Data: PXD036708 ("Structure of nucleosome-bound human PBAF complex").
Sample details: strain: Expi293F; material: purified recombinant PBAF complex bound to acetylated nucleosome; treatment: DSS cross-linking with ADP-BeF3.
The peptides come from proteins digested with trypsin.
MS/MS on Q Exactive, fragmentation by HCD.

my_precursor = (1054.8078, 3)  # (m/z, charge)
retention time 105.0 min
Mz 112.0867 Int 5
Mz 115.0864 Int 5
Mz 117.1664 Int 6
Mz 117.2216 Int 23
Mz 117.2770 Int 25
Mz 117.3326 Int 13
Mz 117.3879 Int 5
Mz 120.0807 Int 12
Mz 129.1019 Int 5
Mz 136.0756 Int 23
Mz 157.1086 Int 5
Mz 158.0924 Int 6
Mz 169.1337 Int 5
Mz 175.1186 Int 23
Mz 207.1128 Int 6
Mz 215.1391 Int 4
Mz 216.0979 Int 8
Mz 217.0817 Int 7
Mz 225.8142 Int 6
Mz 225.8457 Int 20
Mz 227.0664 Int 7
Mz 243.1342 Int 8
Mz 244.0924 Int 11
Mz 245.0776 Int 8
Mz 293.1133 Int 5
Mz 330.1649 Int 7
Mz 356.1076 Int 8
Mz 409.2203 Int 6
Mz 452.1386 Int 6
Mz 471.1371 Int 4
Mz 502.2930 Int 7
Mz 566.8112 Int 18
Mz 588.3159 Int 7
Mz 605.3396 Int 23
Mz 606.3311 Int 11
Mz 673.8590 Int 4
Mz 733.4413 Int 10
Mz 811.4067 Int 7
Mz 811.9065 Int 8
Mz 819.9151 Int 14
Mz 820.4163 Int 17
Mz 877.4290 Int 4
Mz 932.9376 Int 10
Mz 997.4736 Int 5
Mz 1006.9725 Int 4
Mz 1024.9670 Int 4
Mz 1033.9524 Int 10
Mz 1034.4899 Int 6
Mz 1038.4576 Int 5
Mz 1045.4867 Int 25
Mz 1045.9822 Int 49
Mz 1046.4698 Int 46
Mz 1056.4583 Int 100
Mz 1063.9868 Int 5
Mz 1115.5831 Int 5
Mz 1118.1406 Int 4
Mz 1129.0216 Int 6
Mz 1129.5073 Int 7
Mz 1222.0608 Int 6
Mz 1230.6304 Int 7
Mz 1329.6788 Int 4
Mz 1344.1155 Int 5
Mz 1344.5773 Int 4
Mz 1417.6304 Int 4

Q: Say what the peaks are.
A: 605.34: y5, 175.12: y1, 136.08: imm. Y, 566.81: y9(2+), 820.42: y13(2+) 13C, 819.92: y13(2+), 120.08: imm. F, 733.44: y6, 932.94: y15-H2O(2+), 811.91: y13-NH3(2+) 13C, 217.08: b2, 1230.63: y10-NH3, 811.41: y13-NH3(2+), 330.16: b3, 502.29: y8(2+), 588.32: y5-NH3, 1222.06: y19(2+), 158.09: y1-NH3, 409.22: y3, 1129.02: y18(2+), 112.09: imm. R-NH3, 1115.58: y9-NH3, 997.47: y16-H2O(2+), 157.11: y1-H2O, 673.86: y11(2+), 877.43: y14(2+), 1329.68: y11-NH3

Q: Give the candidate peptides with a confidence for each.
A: TDIFNEWMNEEDYEVDENRKPVSFR
Match probability: 0.99
Competing matches: none close

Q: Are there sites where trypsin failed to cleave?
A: Yes, 1: after R19.

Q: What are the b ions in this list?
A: b2 and b3.

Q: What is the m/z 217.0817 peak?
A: The signal at m/z 217.0817 is annotated b2: the first 2 residues (TD), charge 1+.